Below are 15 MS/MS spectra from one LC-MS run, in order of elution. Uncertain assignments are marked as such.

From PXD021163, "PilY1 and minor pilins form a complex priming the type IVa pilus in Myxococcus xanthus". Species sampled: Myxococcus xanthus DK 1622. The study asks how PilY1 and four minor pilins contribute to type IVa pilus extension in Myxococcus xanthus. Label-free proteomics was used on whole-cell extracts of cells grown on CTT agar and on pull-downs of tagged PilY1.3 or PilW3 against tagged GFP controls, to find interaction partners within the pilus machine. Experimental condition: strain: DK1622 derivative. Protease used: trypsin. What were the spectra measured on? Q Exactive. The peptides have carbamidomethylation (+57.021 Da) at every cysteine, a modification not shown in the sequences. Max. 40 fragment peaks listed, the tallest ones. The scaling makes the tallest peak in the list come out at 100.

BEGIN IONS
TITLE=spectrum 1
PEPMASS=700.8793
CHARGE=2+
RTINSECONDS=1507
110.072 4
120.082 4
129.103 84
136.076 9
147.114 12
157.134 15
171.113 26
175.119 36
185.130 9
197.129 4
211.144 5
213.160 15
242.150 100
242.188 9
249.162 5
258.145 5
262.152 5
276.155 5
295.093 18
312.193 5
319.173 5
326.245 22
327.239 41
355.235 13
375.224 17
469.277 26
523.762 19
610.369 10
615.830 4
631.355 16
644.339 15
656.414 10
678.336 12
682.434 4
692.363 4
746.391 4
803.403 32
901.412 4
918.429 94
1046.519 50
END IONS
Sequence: no peptide assigned

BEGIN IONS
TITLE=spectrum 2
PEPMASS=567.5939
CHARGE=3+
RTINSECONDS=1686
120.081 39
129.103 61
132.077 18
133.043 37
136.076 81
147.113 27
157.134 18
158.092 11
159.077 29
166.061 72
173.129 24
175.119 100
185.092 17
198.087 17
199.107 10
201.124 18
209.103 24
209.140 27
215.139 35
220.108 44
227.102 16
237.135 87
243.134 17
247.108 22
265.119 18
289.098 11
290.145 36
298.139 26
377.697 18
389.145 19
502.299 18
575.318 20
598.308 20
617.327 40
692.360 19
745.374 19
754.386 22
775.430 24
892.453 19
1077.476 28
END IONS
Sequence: none found

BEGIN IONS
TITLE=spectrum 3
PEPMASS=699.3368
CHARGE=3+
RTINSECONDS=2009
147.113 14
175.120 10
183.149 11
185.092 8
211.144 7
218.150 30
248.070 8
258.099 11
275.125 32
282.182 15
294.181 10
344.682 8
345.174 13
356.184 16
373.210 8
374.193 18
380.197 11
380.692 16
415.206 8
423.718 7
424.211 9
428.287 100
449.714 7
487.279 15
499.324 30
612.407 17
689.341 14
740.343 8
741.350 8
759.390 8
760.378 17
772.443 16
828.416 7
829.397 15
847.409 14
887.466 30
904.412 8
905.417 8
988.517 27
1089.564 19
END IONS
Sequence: GTRMSNLSASEMNTELAQR (60%)
Peak annotations:
| m/z | ion |
|---|---|
| 175.120 | y1 +R |
| 760.378 | b7 |
| 380.692 | b7 2+ |
| 847.409 | b8 +S |
| 424.211 | b8 2+ |
| 829.397 | b8-H2O |
| 415.206 | b8-H2O 2+ |

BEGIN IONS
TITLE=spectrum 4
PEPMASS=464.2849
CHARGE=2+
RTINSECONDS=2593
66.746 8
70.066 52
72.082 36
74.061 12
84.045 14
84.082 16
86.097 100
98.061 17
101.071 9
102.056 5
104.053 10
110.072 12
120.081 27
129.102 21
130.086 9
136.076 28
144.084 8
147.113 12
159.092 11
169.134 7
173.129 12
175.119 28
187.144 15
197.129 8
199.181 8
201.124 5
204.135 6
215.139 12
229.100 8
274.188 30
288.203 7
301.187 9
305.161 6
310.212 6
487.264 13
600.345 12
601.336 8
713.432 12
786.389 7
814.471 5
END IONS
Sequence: LTLINTPR (85%); alternatively ITLAPGTVR (10%)
Another sequence also explains some of the peaks.
Peak annotations, taking the likeliest candidate:
| m/z | ion |
|---|---|
| 175.119 | y1 +R |
| 487.264 | y4 +NTP |
| 600.345 | y5 +I |
| 713.432 | y6 +L |
| 814.471 | y7 +T |
| 215.139 | b2 +LT |
| 197.129 | b2-H2O |
| 310.212 | b3-H2O |
| 187.144 | a2 |
| 70.066 | Imm-P |
| 74.061 | Imm-T |
| 86.097 | Imm-L/I |

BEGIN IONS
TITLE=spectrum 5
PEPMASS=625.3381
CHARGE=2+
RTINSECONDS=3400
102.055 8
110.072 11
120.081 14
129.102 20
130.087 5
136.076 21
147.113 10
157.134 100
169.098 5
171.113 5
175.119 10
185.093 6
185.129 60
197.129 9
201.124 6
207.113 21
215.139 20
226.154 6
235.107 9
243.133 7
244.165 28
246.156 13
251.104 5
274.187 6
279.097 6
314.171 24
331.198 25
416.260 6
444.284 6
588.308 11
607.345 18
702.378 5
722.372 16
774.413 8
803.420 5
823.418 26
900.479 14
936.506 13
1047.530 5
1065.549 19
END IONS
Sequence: unidentified

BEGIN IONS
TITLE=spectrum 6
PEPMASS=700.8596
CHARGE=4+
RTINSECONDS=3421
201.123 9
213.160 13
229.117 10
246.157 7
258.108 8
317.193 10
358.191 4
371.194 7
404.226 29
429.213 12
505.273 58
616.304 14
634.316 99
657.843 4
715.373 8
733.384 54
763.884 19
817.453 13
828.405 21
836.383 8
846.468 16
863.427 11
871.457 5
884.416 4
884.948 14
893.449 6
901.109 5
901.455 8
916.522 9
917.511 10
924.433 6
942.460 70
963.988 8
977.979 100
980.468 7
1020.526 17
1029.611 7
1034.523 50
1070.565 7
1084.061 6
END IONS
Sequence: no reliable match

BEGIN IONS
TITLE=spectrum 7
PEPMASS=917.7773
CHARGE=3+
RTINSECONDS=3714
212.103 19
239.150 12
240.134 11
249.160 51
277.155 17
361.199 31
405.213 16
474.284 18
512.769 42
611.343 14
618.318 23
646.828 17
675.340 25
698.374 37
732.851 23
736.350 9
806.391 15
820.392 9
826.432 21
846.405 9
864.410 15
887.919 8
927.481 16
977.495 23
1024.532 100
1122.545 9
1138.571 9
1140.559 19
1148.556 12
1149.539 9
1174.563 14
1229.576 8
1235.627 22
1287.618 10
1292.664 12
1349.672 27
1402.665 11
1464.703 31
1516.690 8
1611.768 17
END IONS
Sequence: none found

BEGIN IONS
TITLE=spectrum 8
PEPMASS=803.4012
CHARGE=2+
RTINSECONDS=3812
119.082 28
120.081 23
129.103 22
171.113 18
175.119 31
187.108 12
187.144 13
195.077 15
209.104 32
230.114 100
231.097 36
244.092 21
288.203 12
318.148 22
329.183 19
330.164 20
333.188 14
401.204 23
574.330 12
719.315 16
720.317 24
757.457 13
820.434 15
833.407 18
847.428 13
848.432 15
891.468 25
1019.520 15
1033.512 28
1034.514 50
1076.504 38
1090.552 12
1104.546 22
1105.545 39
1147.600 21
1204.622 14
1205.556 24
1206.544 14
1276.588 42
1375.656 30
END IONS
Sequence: no confident match
Part of the spectrum fits: TEVAVAWTGDISQAR (2+, m/z 802.41): y1 175.119, b2 231.097, b3 330.164, b4 401.204, y5 574.330, y8 847.428, y9 1033.512, y10 1104.546

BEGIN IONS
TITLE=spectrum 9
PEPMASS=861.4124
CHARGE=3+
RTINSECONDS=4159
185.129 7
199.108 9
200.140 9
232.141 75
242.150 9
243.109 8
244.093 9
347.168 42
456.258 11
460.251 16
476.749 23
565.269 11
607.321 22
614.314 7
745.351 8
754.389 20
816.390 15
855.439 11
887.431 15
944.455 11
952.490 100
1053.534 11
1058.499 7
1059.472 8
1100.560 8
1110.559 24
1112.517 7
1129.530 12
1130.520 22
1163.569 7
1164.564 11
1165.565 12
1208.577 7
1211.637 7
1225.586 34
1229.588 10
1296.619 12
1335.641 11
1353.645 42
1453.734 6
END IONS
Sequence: unidentified

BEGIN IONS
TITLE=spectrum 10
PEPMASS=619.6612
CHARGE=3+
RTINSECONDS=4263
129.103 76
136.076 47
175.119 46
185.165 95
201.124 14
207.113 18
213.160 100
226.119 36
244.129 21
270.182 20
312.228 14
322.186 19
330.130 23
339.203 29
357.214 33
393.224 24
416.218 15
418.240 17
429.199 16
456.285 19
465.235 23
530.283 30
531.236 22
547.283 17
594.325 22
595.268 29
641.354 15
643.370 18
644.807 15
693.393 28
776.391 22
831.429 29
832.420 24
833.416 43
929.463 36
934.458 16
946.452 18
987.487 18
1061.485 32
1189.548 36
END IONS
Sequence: unassigned
Part of the spectrum fits: VLVVDDVLATGGTAEATAR (3+, m/z 620.00): y1 175.119, b2 213.160, b3 312.228, y4 418.240, y5 547.283, b6 641.354, y8 776.391, y9 833.416, y10 934.458

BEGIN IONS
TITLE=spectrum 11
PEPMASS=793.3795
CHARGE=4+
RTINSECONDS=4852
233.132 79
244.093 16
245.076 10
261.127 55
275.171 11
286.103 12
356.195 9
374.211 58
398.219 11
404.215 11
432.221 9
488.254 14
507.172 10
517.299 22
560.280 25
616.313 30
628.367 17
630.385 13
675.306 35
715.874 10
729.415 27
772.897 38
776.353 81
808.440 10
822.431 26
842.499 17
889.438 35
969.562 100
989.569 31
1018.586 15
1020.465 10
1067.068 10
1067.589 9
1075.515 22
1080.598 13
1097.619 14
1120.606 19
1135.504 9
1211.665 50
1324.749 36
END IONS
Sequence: no reliable match
Part of the spectrum fits: DTSYMFITGPDVIK (2+, m/z 793.89): y6 628.367, y7 729.415, y8 842.499, y9 989.569, y10 1120.606

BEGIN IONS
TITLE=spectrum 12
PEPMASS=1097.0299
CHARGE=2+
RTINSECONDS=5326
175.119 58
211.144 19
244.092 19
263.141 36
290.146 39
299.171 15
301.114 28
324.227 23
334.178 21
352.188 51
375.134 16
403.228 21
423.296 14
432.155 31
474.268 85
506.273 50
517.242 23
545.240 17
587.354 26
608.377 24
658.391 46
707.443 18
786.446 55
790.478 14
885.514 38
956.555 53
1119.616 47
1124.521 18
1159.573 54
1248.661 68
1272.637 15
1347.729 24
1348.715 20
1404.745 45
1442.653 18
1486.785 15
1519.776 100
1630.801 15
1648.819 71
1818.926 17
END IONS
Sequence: unidentified

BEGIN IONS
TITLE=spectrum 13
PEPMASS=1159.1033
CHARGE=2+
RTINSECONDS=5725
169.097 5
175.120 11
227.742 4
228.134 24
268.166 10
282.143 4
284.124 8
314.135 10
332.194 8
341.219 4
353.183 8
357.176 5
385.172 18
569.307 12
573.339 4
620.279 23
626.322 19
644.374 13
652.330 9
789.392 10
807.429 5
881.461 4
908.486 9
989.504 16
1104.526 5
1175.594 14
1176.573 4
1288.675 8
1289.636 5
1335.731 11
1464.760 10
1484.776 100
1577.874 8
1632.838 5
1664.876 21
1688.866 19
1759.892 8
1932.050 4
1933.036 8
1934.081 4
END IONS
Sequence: unknown

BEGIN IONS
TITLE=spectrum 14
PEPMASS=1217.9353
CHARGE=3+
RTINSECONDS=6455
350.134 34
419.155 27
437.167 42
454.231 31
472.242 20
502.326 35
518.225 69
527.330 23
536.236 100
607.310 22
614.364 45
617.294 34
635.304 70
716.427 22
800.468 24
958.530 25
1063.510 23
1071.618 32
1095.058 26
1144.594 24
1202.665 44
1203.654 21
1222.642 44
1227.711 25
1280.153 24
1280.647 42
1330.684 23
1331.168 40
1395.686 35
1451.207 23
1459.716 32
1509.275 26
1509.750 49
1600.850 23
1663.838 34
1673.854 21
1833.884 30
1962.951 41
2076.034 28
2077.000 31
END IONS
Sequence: no confident match

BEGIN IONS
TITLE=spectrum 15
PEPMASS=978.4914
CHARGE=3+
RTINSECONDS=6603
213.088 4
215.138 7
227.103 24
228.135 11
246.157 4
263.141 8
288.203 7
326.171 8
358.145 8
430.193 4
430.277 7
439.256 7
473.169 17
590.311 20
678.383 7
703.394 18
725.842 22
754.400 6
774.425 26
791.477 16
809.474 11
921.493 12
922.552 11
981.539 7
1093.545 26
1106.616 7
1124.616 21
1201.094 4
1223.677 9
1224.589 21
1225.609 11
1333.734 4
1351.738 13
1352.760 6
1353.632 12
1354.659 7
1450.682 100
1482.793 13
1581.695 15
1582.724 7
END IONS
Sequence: unassigned